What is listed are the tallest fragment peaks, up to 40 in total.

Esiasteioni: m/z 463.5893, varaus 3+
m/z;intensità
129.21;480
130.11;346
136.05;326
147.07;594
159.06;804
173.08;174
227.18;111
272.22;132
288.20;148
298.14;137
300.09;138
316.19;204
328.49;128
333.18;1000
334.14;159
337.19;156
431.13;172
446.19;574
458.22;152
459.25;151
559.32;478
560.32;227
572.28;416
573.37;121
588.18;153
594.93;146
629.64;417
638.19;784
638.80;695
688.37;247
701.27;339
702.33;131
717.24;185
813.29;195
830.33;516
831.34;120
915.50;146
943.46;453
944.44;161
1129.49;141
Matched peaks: y_2 at 333.18, imm(W) at 159.06, y_10(2+) at 638.19, y_1 at 147.07, y_3 at 446.19, b_7 at 830.33, y_4 at 559.32, b_8 at 943.46, b_5 at 572.28, b_6 at 701.27, y_5 at 688.37, y_4 M+1 at 560.32, y_2-17 at 316.19, a_2 at 173.08, b_8 M+1 at 944.44, b_4 at 458.22, y_9(2+) at 594.93, b_6 M+1 at 702.33, b_5 M+1 at 573.37, b_7 M+1 at 831.34
Sequence: LSRTNEELLWK
How sure: very strong
PTMs: none; Elemental formula: C62H101N17O19; Calculated mass: 1387.7460 Da; Error: +0.1 ppm; Share of listed intensity explained: 63%; Cleavages seen: 9 of 10; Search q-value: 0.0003; Protein: Microtubule-associated tumor suppressor candidate 2 homolog (Mtus2, Q3UHD3); Taxon: Mus musculus

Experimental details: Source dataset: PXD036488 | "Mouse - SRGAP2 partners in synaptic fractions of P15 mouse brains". Organism: Mus musculus. Sample details: strain: Swiss; material: brain synaptic membrane fraction; time: postnatal day 15; extract: co-immunoprecipitation, on-bead tryptic digest. Proteolysis: trypsin. MS2 spectra: HCD, acquired on Orbitrap Fusion. Fragment masses are of low resolution, good to about 0.5 m/z.